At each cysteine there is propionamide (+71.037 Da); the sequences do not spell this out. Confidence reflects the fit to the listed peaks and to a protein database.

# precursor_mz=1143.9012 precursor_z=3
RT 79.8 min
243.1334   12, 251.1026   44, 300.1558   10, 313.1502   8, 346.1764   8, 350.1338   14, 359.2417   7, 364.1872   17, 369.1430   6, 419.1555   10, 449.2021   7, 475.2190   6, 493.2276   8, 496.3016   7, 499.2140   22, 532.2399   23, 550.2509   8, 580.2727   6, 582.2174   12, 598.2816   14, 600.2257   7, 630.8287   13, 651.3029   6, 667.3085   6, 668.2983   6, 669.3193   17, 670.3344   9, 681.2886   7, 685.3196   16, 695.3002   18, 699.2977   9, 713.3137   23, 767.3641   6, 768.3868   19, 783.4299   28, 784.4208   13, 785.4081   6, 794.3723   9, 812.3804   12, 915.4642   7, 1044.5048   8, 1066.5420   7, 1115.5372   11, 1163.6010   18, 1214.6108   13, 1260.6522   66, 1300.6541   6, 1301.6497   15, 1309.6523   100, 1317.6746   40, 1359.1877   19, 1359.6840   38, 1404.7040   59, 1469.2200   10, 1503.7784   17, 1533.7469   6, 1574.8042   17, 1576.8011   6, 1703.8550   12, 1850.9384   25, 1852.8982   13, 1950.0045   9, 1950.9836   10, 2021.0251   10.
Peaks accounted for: y3 +ALR (359.2417), y4 +H (496.3016), y6 +LC (783.4299), y9 +PAD (1066.5420), y10 +P (1163.6010), y11 +P (1260.6522), y11²⁺ (630.8287), y12 +G (1317.6746), y13 +S (1404.7040), y14 +V (1503.7784), y15 +A (1574.8042), y16 +E (1703.8550), y17 +F (1850.9384), y18 +V (1950.0045), y19 +A (2021.0251), y25²⁺ (1309.6523), y26²⁺ +V (1359.1877), y28²⁺ +GY (1469.2200), y29²⁺ +E (1533.7469), b2 +SY (251.1026), b3 +I (364.1872), b4 +E (493.2276), b5 +G (550.2509), b6 +Y (713.3137), b7 +V (812.3804), y12-NH3 (1300.6541), b3-H2O (346.1764), b4-H2O (475.2190), b5-H2O (532.2399), b6-H2O (695.3002), b7-H2O (794.3723), a6 (685.3196), internal IE (243.1334), internal IEG (300.1558), internal PSQ (313.1502), internal EGY (350.1338), internal EGYV (449.2021), internal PSQAD (499.2140), internal PSQADV (598.2816), y26²⁺ 13C (1359.6840)
Interpretation: SYIEGYVPSQADVAVFEAVSGPPPADLCHALR
Certainty: near certain
Other contenders: -
Modified residues: only the fixed ones | Chemical formula: C154H233N39O48S | Backbone bonds with an ion: 20 of 31 | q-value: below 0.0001 | Measured neutral mass: 3428.682 Da | Order not fixed by the main ion series: S1-Y2, P8-V13, P24-D26, L27-C28, A30-R32

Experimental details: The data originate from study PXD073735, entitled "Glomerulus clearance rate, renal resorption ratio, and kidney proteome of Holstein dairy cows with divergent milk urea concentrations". The origin of the sample is Bos taurus. Sample details: strain: German Holstein; material: kidney cortex and medulla; medium: total mixed ration, 15% crude protein. Protein cleavage by trypsin. Measured on Q Exactive HF.